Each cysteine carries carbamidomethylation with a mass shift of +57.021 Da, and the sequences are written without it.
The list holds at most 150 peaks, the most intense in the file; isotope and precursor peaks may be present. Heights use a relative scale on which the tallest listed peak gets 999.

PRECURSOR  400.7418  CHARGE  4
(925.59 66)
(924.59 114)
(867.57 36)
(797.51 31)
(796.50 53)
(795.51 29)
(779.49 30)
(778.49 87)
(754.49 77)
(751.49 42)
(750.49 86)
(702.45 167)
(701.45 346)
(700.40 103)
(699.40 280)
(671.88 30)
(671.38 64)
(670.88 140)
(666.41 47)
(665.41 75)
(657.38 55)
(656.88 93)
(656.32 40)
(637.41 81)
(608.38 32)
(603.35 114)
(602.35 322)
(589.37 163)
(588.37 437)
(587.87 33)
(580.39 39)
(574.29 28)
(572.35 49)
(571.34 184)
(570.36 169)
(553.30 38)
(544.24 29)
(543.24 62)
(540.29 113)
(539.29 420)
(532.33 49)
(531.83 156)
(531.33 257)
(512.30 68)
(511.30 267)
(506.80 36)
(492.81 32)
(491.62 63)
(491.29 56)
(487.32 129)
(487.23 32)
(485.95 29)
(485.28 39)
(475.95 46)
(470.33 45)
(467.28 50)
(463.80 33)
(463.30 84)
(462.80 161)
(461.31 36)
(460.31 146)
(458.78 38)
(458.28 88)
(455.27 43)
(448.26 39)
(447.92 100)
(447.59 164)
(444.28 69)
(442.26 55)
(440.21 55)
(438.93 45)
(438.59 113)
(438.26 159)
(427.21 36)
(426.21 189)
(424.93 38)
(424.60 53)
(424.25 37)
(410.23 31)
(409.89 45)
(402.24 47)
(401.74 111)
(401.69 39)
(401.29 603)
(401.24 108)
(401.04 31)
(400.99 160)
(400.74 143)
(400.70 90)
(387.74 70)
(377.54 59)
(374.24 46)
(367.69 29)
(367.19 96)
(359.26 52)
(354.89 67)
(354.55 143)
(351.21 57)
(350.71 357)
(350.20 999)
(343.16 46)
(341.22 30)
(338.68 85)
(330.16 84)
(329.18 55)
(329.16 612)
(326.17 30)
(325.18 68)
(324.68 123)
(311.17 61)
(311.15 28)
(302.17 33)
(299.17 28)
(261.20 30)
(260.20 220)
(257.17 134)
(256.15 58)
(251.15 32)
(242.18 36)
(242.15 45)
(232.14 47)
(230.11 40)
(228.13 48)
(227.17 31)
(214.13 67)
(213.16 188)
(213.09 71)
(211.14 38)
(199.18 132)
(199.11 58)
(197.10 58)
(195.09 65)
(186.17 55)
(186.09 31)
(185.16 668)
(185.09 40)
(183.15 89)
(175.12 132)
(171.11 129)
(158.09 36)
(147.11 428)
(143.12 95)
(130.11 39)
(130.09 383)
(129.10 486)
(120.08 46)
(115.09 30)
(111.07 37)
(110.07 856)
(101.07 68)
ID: GRDPLHGIQRPLLK
Probability correct: 99%
Modifications: none; Precursor mass error: +0.7 ppm; Explained intensity: 43%; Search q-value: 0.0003; Protein match: Uncharacterized protein LOC116296656 (LOC116296656, A0A6P8I6C6); Protein positions: 82-95; Order not fixed by the main ion series: G1-R2, Q9-R10
Fragment annotation: [(101.07, "Q immonium"), (110.07, "H immonium"), (111.07, "H immonium M+1"), (129.10, "y1-H2O"), (130.09, "y1-NH3"), (130.11, "y1-H2O M+1"), (147.11, "y1"), (197.10, "b2-NH3"), (214.13, "b2"), (242.18, "y2-H2O"), (260.20, "y2"), (261.20, "y2 M+1"), (299.17, "GIQ internal"), (311.15, "b3-H2O"), (326.17, "DPL internal"), (329.16, "b3"), (330.16, "b3 M+1"), (338.68, "b6^2"), (354.55, "y9^3"), (354.89, "y9^3 M+1"), (367.19, "b7^2"), (367.69, "b7^2 M+1"), (377.54, "b10^3"), (400.74, "p^4"), (400.99, "p^4 M+1"), (401.24, "p^4 M+2"), (409.89, "b11^3"), (410.23, "b11^3 M+1"), (424.60, "y11^3"), (424.93, "y11^3 M+1"), (426.21, "b4"), (427.21, "b4 M+1"), (447.59, "b12^3"), (447.92, "b12^3 M+1"), (448.26, "b12^3 M+2"), (455.27, "GIQR internal"), (462.80, "y8^2"), (463.30, "y8^2 M+1"), (463.80, "y8^2 M+2"), (470.33, "y4"), (485.28, "b13^3"), (511.30, "a5"), (512.30, "a5 M+1"), (531.33, "y9^2"), (531.83, "y9^2 M+1"), (532.33, "y9^2 M+2"), (539.29, "b5"), (540.29, "b5 M+1"), (587.87, "y10^2"), (670.88, "b12^2"), (671.38, "b12^2 M+1"), (671.88, "b12^2 M+2"), (754.49, "y6"), (867.57, "y7"), (924.59, "y8"), (925.59, "y8 M+1")]

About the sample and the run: This one is from Actinia fragacea. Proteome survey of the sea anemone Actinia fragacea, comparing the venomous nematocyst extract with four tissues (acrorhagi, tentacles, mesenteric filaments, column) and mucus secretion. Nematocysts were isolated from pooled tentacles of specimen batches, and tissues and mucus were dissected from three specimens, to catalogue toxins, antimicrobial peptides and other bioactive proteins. Sample conditions: extract: SDT buffer protein extract, trypsin digest. The protease used was trypsin. Instrument = Q Exactive HF.